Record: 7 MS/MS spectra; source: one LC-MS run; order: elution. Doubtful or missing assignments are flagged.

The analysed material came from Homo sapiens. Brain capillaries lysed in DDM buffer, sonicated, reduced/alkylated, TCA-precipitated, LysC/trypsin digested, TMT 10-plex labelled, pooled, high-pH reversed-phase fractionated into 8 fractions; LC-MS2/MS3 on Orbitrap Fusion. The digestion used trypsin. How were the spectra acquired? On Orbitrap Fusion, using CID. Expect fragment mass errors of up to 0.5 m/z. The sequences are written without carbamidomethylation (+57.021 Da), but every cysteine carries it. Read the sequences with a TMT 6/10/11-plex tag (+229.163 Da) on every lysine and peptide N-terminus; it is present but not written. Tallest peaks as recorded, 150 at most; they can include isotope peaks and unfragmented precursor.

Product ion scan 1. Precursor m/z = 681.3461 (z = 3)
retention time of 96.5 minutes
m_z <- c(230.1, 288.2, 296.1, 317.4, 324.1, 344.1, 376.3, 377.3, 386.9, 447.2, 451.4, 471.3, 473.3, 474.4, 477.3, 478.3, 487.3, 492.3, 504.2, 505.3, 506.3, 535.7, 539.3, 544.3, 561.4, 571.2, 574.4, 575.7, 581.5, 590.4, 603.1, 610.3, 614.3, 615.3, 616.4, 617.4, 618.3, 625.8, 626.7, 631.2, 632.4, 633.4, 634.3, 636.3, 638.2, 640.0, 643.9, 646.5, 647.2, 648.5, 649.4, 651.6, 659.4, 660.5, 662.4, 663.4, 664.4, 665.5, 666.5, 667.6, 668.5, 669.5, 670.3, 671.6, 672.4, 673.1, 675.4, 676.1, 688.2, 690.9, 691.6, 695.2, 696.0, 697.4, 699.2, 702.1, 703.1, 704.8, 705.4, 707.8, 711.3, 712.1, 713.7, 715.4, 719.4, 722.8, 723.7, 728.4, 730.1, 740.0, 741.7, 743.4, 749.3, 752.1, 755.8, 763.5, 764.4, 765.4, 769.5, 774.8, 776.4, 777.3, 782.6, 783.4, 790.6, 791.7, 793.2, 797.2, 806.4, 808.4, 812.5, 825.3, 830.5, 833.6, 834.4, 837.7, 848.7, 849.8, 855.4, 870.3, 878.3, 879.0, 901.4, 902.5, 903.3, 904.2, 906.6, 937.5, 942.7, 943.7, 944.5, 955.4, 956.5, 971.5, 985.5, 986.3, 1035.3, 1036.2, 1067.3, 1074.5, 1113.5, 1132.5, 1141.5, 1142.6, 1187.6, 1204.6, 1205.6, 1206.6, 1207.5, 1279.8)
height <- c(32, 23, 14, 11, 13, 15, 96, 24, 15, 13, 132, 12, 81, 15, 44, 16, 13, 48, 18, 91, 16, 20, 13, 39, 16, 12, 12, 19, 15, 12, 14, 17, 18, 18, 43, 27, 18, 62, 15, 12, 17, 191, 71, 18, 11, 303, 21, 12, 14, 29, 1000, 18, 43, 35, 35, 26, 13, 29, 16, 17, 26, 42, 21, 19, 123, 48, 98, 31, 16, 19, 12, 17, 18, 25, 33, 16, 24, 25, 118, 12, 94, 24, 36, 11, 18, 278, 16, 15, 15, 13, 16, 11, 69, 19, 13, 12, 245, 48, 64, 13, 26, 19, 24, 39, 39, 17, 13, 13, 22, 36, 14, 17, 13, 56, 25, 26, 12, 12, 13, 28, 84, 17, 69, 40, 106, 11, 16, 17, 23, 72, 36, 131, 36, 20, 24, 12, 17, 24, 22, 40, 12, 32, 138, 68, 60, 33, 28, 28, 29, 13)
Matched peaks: y1 (376.3) | y3 (633.4) | y4 (764.4) | y5 (901.4) | y5^2 (451.4) | y6^2 (544.3) | y9^2 (704.8) | y12^2 (878.3) | b6 (808.4) | b7 (955.4) | b8 (1141.5) | b9^2 (640.0) | b10^2 (705.4) | a3 (477.3) | y2 or b3 (505.3) | precursor-18^3 (675.4) | y1 isotope (377.3) | y4 isotope (765.4) | y5 isotope (902.5) | b7 isotope (956.5) | b8 isotope (1142.6)
Candidate peptides:
1) GAFESSFWHMQEK - 99%

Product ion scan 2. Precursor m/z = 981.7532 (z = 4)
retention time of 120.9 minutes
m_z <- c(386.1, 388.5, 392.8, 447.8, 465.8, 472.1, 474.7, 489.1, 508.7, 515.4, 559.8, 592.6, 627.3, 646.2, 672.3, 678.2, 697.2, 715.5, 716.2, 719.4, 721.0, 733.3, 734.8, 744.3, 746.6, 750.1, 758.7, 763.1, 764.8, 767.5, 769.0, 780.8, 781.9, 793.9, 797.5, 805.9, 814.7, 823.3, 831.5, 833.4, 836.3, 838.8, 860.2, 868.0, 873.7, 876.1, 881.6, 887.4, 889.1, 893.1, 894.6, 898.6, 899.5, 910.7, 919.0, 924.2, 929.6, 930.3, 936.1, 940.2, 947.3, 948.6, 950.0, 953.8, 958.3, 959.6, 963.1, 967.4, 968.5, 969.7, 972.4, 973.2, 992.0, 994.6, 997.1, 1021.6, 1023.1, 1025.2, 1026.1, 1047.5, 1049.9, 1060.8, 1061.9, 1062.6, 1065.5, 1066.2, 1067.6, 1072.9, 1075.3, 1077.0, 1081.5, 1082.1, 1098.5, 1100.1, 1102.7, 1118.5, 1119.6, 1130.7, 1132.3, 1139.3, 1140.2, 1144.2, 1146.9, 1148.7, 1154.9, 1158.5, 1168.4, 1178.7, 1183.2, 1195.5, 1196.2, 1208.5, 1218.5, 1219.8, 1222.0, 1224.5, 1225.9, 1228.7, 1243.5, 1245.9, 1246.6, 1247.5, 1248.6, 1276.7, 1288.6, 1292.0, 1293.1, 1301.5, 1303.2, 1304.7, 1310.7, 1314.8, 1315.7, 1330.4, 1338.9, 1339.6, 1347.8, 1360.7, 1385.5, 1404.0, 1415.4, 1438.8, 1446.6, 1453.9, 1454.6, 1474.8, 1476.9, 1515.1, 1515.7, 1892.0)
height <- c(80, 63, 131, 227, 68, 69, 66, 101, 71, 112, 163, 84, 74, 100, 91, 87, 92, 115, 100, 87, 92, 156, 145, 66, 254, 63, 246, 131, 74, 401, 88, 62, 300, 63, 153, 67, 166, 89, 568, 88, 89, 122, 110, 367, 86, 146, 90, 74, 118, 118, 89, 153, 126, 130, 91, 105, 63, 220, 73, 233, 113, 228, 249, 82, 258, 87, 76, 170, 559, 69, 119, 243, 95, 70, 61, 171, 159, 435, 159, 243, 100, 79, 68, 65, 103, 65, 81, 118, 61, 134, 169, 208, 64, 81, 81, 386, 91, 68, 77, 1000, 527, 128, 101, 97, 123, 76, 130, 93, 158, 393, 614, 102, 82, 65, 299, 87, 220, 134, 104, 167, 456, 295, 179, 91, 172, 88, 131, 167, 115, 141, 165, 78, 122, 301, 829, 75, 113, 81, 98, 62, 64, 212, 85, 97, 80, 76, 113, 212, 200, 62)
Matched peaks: y7 (1098.5) | y12^2 (781.9) | y15^2 (968.5) | y16^2 (1025.2) | y17^2 (1082.1) | y18^2 (1139.3) | y19^2 (1196.2) | y20^2 (1246.6) | y21^2 (1310.7) | y22^2 (1338.9) | b2 (472.1) | b4 (646.2) | b5 (733.3) | b8 (1047.5) | b9 (1118.5) | b11 (1304.7) | b13^2 (767.5) | b19^2 (1132.3) | b22^2 (1245.9) | y8-17 (1218.5) | y9-18 (1288.6) | y11-17 (1474.8) | y18-18^2 (1130.7) | b13-18 (1515.7) | y20^3 or y13^2 (831.5) | b9 isotope (1119.6)
Candidate peptides:
1) IESSSSQVAEGQTLDLN(+0.98)CLVAGQAHAQVTWHK - 85%

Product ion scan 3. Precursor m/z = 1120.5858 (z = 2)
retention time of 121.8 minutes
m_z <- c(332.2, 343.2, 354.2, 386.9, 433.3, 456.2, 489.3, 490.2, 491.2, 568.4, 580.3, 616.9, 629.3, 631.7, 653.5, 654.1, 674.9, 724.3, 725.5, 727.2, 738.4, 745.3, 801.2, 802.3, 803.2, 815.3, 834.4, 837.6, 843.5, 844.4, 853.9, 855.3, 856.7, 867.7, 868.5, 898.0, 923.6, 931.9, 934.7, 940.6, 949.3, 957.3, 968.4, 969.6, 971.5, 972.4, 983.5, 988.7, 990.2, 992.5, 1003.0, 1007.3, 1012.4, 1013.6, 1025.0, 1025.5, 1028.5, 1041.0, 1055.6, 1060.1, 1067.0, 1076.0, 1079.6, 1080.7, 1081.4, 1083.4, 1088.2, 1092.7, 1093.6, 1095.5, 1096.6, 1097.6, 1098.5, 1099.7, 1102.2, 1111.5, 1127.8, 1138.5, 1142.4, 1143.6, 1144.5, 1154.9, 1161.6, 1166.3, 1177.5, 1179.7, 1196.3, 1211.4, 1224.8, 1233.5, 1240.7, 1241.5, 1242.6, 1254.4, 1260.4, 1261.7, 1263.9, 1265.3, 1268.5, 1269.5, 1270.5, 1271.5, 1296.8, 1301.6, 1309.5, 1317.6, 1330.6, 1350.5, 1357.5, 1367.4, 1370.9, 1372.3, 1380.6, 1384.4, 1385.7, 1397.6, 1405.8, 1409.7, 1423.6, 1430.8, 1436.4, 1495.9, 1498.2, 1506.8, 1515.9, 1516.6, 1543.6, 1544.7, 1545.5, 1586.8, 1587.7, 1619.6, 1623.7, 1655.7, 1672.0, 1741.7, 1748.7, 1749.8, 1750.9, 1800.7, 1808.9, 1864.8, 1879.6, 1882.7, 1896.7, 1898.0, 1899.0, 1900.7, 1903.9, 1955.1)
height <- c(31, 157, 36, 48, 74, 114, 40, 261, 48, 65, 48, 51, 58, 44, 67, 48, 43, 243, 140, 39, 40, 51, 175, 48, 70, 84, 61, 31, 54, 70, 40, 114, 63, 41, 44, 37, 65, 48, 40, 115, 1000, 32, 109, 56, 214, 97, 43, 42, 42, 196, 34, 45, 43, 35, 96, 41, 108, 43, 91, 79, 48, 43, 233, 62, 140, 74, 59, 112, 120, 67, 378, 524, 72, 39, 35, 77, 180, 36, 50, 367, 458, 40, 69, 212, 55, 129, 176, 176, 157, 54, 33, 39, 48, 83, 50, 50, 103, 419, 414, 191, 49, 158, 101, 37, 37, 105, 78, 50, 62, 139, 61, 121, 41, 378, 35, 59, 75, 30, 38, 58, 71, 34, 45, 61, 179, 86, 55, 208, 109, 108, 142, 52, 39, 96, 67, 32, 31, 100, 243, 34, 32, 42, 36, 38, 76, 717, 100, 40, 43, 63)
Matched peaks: nothing assigned
Candidate peptides: no reliable match

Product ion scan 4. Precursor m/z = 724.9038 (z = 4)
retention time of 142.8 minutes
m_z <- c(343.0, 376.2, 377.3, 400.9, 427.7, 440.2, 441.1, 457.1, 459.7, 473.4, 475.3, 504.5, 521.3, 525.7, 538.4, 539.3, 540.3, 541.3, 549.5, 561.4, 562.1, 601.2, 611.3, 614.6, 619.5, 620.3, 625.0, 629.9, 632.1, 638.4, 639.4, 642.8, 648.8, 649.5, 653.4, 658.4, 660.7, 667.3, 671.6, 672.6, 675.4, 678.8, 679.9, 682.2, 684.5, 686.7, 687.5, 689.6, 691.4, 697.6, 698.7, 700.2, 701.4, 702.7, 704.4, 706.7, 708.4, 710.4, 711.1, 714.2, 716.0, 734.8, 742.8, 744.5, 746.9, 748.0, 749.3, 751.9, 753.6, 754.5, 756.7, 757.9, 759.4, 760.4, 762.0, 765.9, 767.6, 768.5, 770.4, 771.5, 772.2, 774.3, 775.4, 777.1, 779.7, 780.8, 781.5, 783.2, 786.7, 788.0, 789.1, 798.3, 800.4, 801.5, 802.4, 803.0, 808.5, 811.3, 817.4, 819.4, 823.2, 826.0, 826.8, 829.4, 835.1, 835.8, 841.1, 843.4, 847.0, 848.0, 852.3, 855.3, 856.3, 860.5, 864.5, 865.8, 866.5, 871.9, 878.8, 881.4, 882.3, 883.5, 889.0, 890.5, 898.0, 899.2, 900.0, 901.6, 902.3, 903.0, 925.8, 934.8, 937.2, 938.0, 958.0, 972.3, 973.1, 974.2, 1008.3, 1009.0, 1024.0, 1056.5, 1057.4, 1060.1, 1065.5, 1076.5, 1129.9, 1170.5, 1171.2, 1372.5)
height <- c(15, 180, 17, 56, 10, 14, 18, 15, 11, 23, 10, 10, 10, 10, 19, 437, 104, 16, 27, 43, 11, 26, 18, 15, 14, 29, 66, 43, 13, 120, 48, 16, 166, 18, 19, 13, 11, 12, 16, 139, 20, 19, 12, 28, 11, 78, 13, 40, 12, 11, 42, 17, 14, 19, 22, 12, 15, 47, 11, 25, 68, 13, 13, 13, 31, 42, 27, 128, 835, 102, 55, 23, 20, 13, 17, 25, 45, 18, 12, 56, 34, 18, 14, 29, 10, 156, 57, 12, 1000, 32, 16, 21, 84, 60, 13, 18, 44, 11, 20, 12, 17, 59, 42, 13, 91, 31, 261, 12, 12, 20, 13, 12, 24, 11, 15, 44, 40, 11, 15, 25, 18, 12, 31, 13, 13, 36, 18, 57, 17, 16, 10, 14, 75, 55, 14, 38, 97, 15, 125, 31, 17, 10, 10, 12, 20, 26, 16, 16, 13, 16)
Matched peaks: y1 (376.2) | y2 (539.3) | y3 (638.4) | y4 (767.6) | y5 (881.4) | y10^2 (648.8) | y12^2 (748.0) | b13^2 (751.9) | b14^2 (800.4) | b16^2 (901.6) | b19^2 (1008.3) | y3-18 (620.3) | y1 isotope (377.3) | y2 isotope (540.3) | y3 isotope (639.4) | y5 isotope (882.3)
Candidate peptides:
1) LAIALGDAVNHPTPMAAAANEVYK at M+1 - 98%

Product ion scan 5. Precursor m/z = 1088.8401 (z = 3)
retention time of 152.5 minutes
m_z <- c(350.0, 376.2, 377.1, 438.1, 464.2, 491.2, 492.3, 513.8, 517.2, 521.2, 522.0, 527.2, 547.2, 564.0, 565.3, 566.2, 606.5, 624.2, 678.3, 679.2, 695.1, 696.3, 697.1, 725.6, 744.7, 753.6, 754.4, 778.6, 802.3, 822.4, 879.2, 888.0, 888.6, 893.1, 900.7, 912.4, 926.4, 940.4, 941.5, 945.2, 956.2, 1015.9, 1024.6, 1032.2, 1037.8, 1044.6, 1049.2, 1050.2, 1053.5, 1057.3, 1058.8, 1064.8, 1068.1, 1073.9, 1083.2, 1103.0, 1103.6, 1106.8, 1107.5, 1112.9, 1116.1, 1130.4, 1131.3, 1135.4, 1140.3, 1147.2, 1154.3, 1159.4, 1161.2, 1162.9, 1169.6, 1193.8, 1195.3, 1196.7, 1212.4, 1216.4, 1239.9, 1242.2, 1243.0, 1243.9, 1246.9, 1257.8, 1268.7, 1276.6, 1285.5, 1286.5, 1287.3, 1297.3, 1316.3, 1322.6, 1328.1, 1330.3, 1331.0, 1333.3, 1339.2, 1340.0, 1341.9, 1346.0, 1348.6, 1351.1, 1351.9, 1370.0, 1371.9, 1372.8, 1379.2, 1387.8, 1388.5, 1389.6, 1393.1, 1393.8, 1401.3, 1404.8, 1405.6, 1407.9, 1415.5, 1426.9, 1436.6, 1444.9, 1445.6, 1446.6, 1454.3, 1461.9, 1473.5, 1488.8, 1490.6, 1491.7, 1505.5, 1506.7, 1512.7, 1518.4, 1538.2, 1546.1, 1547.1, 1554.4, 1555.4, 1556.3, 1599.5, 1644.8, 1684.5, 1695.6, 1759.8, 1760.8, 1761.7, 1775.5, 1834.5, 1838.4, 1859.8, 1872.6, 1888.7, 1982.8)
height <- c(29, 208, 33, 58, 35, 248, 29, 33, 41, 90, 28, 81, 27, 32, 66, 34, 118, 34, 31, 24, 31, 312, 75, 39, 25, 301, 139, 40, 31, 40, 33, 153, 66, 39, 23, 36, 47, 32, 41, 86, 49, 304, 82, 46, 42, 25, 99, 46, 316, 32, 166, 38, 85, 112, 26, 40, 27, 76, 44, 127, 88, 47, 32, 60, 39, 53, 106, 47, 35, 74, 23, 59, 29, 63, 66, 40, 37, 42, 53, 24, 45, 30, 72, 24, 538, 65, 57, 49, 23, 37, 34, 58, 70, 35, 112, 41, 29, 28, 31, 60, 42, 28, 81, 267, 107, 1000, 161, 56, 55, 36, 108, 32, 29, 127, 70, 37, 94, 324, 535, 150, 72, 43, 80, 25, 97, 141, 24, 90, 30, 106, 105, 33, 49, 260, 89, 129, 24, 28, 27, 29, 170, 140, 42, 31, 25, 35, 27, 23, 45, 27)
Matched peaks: y1 (376.2) | y2 (491.2) | y3 (606.5) | y10^2 (753.6) | y13^2 (888.0) | y14^2 (945.2) | y19^2 (1285.5) | y21^2 (1401.3) | y22^2 (1444.9) | b2 (464.2) | b3 (565.3) | b4 (696.3) | b6 (940.4) | b7 (1053.5) | b7^2 (527.2) | b10 (1490.6) | b12 (1644.8) | b13 (1759.8) | b21^2 (1387.8) | b22^2 (1445.6) | y9-18 (1388.5) | y15-18^2 (1015.9) | b4-18 (678.3) | b10-17 (1473.5) | y2 isotope (492.3) | b13 isotope (1760.8)
Candidate peptides:
1) FSTMPFLYCNPGDVCYYASRN(+0.98)DK - 99%

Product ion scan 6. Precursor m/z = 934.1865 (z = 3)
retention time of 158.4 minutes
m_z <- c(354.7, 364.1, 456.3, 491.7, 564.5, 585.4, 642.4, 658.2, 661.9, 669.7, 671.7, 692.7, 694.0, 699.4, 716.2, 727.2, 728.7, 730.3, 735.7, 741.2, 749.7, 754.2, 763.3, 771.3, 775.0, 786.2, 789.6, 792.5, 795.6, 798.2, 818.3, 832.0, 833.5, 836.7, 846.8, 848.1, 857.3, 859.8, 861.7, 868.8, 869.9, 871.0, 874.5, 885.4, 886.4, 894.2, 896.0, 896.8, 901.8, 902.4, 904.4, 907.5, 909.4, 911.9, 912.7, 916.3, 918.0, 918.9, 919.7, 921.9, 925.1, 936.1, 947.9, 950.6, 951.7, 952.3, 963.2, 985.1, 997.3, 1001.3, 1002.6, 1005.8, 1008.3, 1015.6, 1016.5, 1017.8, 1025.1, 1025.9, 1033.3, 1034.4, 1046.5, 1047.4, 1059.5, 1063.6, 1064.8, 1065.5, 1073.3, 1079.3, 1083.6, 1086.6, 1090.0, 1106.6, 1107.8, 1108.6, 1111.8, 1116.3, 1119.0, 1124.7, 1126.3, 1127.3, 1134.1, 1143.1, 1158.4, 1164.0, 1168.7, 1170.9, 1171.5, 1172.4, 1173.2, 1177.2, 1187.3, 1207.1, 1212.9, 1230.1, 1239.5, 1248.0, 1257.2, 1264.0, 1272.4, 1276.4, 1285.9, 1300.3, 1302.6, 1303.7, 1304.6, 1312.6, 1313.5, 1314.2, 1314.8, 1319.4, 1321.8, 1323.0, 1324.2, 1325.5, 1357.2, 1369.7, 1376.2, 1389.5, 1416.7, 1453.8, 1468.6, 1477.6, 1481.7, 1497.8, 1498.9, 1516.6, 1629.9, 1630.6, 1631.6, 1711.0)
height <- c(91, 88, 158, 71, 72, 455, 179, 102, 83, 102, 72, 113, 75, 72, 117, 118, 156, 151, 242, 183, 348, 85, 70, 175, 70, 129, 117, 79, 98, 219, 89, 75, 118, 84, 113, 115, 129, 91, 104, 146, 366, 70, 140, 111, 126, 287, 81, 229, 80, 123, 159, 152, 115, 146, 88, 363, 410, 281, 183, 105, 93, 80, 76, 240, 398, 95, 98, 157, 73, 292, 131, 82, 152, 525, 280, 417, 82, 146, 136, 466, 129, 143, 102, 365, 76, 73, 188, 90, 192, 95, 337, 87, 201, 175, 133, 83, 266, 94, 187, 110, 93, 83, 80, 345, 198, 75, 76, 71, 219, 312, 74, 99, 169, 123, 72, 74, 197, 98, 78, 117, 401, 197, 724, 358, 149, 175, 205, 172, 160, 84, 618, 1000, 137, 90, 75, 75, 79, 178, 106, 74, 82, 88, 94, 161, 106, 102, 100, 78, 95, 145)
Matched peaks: y6 (730.3) | y9 (1107.8) | y12 (1416.7) | y15^2 (894.2) | y17^2 (1015.6) | y20^2 (1173.2) | b2 (456.3) | b3 (585.4) | b4 (642.4) | b5 (771.3) | b11 (1497.8) | b11^2 (749.7) | b12^2 (798.2) | b14^2 (911.9) | b20^2 (1257.2) | b11 isotope (1498.9)
Candidate peptides:
1) LLEGEENRITIPVQ(+0.98)TFSNLQIR - 60%
2) LLEGEEN(+0.98)RITIPVQTFSNLQIR - 15%
3) LLEGEENRITIPVQTFSNLQ(+0.98)IR - 10%
4) LLEGEENRITIPVQTFSN(+0.98)LQIR - 10%

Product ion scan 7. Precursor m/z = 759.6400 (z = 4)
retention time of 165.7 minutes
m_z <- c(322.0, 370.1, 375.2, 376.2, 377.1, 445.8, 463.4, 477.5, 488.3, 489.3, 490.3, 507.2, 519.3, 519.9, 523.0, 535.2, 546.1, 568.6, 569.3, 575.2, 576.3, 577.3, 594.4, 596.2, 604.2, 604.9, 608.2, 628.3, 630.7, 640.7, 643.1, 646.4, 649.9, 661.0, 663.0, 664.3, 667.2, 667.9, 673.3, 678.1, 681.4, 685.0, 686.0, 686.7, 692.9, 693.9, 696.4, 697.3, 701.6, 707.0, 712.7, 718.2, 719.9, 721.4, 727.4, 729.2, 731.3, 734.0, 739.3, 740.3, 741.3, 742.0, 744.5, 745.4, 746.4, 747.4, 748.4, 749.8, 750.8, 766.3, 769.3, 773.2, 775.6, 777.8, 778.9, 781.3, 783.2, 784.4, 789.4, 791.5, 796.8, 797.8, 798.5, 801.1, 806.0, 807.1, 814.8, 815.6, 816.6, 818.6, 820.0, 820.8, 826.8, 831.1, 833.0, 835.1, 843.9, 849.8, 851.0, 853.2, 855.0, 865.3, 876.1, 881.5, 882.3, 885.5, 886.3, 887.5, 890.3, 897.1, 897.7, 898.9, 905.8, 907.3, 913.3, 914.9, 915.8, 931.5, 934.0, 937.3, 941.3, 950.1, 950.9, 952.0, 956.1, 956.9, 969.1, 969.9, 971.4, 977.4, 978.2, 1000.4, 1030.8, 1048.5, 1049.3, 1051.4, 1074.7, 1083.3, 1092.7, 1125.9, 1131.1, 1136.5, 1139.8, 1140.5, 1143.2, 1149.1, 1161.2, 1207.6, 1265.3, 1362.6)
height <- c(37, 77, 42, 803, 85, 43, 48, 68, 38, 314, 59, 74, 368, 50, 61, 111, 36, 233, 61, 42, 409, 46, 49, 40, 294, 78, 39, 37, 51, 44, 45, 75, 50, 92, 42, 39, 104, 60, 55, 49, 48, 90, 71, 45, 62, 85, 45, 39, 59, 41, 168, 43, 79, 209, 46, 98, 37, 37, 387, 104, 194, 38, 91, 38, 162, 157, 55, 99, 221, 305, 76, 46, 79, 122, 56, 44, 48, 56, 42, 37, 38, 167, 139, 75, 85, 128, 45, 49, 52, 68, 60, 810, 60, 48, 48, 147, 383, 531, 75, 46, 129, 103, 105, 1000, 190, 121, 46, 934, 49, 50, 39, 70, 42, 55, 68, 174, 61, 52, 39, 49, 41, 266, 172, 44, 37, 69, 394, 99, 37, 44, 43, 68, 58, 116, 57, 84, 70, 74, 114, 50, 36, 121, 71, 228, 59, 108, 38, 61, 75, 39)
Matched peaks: y1 (376.2) | y2 (489.3) | y3 (576.3) | y4 (739.3) | y11^2 (777.8) | y13^2 (835.1) | y14^2 (914.9) | b3 (535.2) | b7 (890.3) | b8^2 (519.3) | b9 (1136.5) | b10 (1207.6) | b13^2 (741.3) | b17^2 (969.1) | b19^2 (1092.7) | b20^2 (1149.1) | y4-18 or y10^2 (721.4) | y1 isotope (377.1) | y2 isotope (490.3) | y3 isotope (577.3) | y4 isotope (740.3)
Candidate peptides:
1) AYAPSGNFVACGGLDNICSIYSLK - 99%